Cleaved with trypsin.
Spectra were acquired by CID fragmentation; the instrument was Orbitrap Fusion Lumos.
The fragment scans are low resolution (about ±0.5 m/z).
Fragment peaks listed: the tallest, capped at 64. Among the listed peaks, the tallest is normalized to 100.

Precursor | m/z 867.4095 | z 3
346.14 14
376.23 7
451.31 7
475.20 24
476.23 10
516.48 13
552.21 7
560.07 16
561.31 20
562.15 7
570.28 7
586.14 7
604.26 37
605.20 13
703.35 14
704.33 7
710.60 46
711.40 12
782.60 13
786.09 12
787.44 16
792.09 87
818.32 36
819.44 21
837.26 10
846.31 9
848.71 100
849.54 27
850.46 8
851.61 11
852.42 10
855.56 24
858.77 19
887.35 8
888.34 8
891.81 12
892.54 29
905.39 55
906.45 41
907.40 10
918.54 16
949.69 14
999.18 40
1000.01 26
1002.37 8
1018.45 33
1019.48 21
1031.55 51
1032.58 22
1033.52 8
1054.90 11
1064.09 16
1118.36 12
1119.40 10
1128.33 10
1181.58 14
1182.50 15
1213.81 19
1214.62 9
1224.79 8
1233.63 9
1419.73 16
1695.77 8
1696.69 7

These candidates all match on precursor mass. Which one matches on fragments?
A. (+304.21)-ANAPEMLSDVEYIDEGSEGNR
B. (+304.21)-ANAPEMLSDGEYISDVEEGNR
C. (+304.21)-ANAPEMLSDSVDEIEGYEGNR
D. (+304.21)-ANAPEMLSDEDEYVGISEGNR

The answer is B, (+304.21)-ANAPEMLSDGEYISDVEEGNR.

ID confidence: 0.99
Peak identities: b13(2+) 848.71, b12(2+) 792.09, y8 905.39, b7 1031.55, b11(2+) 710.60, y8+i 906.45, b16(2+) 999.18, y5 604.26, y7 818.32, y9 1018.45, y4 475.20, b7+i 1032.58, y9+i 1019.48, y7+i 819.44, b3 561.31, b20(2+) 1213.81, b6 918.54, b5 787.44, b11 1419.73, y10 1181.58, y6 703.35, b15(2+) 949.69, y3 346.14, y5+i 605.20, b7(2+) 516.48, b14(2+) 891.81, b18(2+) 1128.33, y4+i 476.23, b9 1233.63, b13 1695.77, y8-17 888.34, y8-18 887.35, b13+i 1696.69, b1 376.23, y5-18 586.14, y6+i 704.33, b3+i 562.15